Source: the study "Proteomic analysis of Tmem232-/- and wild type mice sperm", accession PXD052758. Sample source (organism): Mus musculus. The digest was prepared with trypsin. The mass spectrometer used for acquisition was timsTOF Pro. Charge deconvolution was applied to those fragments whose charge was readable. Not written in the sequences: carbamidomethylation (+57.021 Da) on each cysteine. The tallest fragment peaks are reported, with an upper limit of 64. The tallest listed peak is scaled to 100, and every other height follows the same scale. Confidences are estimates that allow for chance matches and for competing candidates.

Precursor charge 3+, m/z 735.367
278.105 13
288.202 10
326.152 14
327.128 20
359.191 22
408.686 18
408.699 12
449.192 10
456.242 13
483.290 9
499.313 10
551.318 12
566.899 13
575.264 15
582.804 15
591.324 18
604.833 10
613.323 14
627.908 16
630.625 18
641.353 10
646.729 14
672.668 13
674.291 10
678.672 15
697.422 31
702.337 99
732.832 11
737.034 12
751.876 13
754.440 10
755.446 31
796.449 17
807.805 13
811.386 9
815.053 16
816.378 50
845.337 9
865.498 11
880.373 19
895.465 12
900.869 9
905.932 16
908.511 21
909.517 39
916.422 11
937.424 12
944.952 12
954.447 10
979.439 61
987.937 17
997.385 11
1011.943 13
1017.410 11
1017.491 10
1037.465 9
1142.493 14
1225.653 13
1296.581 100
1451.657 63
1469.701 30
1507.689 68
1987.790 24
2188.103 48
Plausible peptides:
1. GLKPTSIGPGPGYYNPNDQTK, probable, 90%
Modifications: none
Molecular formula: C98H150N26O32
Theoretical neutral mass: 2203.0909 Da
Explained intensity: 45%
Cleavages seen: 8 of 20
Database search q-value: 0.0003
Organism: Mus musculus
Neutral mass: 2203.079 Da
Order taken from the database: G1-L2, K3-I7, P9-G10, P11-G12, P16-K21
Peak assignments: 327.128 internal-PND; 359.191 y3-NH3; 408.699 y7²⁺; 456.242 internal-PTSIG; 613.323 b13²⁺; 697.422 b7; 702.337 y6; 751.876 b15²⁺; 754.440 b8; 816.378 y7; 905.932 b18-H2O²⁺; 908.511 b10; 944.952 y18-NH3²⁺; 979.439 y8; 1017.491 y19²⁺; 1142.493 y9; 1225.653 b13; 1296.581 y11; 1507.689 y14